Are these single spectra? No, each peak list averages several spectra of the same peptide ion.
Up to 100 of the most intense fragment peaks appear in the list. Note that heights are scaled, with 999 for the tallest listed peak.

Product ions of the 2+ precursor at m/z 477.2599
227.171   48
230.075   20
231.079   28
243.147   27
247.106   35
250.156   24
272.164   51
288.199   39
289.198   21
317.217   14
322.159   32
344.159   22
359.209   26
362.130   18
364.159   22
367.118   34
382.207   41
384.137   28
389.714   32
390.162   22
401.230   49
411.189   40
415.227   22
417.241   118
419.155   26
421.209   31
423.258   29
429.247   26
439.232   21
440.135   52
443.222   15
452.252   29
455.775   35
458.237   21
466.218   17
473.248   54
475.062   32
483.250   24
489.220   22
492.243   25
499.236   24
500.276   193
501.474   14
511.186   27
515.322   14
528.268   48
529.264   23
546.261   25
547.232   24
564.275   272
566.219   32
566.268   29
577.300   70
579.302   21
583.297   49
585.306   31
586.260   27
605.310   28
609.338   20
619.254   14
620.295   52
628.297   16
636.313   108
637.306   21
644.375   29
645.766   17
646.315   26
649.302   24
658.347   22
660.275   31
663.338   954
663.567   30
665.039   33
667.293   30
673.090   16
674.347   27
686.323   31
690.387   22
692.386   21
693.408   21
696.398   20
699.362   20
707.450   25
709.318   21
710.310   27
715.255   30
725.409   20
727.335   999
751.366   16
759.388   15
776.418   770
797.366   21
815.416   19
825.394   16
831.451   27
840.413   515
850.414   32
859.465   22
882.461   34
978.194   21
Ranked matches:
  ILYM[Oxidation]EIR - firm, 99%
Modified residues: oxidation on M4
Molecular formula: C43H72N10O12S
Explained intensity: 62%
Bonds covered: 5 of 6
From protein: Photosystem I assembly protein Ycf4 (ycf4, P46642)
Protein positions: 141-147
Organism: Zea mays
Order not shown by the fragments: I6-R7
Explained peaks:
y_2	288.199
y_3	417.241
y_4	564.275
y_5	727.335
y_6	840.413
b_2	227.171
y_4-CH4SO	500.276
y_4-H2O	546.261
y_5-CH4SO	663.338
y_5-H2O	709.318
y_5-NH3	710.310
y_6-CH4SO	776.418
int(M[Oxidation]EI)	390.162

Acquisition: Origin (species): Zea mays. How were the ions fragmented? By CID.